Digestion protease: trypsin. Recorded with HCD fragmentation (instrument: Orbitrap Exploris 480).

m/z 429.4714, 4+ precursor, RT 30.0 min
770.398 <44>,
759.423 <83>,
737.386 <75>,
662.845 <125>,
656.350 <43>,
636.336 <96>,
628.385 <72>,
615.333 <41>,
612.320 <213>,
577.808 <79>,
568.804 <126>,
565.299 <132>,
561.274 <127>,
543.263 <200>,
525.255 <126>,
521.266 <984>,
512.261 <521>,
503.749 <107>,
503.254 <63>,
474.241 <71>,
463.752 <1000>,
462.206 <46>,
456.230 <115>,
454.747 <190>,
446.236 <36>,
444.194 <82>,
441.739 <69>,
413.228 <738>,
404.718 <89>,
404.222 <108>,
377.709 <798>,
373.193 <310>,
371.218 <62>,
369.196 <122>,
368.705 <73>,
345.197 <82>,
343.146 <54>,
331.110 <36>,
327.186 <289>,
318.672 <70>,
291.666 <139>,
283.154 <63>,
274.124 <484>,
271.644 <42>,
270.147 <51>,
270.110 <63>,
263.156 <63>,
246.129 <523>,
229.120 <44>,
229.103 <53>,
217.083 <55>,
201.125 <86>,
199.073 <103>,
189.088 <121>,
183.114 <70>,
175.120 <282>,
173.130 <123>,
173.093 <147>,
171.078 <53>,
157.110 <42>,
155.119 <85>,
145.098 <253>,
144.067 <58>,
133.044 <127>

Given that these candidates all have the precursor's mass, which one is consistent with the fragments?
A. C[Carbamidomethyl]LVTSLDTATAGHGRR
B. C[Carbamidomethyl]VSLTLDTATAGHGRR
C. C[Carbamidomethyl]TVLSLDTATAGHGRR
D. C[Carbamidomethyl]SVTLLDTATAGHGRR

A = C[Carbamidomethyl]LVTSLDTATAGHGRR. Match counts for b and y ions: 13 for A, 10 for B, 11 for C and 10 for D.

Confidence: 99%
Peak identities: 133.044: a1, 145.098: int TA-CO, 157.110: y1-H2O, 171.078: int TS-H2O, 173.093: int TA, 173.130: int VT-CO, 175.120: y1, 183.114: int VT-H2O, 189.088: int TS, 199.073: int DT-H2O, 201.125: int VT, 217.083: int DT, 229.120: int LD, 246.129: a2, 263.156: y4²⁺, 274.124: b2, 283.154: y5-NH3²⁺, 291.666: y5²⁺, 318.672: y6-NH3²⁺, 327.186: y6²⁺, 345.197: a3, 368.705: y7-H2O²⁺, 369.196: y7-NH3²⁺, 371.218: y3-NH3, 373.193: b3, 377.709: y7²⁺, 404.222: y8-H2O²⁺, 404.718: y8-NH3²⁺, 413.228: y8²⁺, 454.747: y9-H2O²⁺, 456.230: b4-H2O, 463.752: y9²⁺, 474.241: b4, 512.261: y10-H2O²⁺, 521.266: y10²⁺, 543.263: b5-H2O, 561.274: b5, 565.299: y5-NH3, 568.804: y11-H2O²⁺, 577.808: y11²⁺, 612.320: y12-H2O²⁺, 636.336: y6-NH3, 656.350: b6-H2O, 662.845: y13-H2O²⁺, 737.386: y7-NH3